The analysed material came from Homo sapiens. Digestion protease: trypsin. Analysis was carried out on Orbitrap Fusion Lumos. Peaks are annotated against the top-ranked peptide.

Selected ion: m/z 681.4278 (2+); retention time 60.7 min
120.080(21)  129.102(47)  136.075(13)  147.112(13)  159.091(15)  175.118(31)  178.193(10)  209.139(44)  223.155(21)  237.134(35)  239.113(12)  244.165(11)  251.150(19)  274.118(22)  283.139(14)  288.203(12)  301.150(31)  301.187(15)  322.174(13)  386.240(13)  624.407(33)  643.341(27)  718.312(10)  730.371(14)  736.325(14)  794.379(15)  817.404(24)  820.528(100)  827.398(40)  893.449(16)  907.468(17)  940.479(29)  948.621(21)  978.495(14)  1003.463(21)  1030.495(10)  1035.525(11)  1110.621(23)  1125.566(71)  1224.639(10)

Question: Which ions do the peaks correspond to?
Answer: y(1) at 147.112 | y(2) at 244.165 | y(3) at 301.187 | y(6) at 624.407 | y(8) at 820.528 | y(9) at 948.621 | b(3) at 301.150 | y(1)-H2O at 129.102 | b(3)-H2O at 283.139

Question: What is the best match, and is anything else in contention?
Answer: VSNLKPVPLIGPK (99%)

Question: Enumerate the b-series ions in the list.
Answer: b3.

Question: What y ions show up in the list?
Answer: y1, y2, y3, y6, y8 and y9.

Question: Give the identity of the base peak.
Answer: Identity of m/z 820.528: y(8) - the last 8 residues (PVPLIGPK), charge 1+.

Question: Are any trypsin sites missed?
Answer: No.